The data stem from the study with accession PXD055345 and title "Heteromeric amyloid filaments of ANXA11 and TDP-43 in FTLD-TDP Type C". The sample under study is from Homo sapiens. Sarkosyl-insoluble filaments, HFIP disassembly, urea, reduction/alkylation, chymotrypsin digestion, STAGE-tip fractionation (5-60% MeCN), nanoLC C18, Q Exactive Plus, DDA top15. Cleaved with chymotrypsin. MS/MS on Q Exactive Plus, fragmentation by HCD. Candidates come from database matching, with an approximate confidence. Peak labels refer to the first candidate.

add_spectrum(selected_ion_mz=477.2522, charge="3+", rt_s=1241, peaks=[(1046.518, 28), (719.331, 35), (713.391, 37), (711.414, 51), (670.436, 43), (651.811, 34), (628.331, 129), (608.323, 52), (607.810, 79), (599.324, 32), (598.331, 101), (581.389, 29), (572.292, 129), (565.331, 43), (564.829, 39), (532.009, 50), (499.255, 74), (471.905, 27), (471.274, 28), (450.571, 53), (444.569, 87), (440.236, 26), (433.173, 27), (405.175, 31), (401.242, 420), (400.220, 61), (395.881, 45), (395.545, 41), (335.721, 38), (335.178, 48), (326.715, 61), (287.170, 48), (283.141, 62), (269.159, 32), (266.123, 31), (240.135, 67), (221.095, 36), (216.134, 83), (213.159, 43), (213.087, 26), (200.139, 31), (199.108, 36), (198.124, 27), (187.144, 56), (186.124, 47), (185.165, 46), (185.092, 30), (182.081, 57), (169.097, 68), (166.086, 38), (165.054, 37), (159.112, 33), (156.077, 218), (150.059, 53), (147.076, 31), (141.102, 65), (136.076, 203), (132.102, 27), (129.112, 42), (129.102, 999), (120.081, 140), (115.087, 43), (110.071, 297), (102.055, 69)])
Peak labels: [(110.07, "immonium H"), (156.08, "y1"), (136.08, "immonium Y"), (572.29, "y10(2+)"), (598.33, "y5"), (216.13, "b2"), (607.81, "y11(2+)"), (499.26, "b5"), (711.41, "y6"), (287.17, "b3"), (199.11, "b2-NH3"), (719.33, "b7"), (269.16, "b3-H2O"), (266.12, "y2-H2O"), (1046.52, "y9"), (198.12, "b2-H2O"), (433.17, "int. PDGY")]
Best match: SKAPDGYIVKSQH
Assignment confidence: firm
Calculated monoisotopic mass: 1428.7361 Da
Order not shown by the fragments: S1-K2, G6-Y7, V9-Q12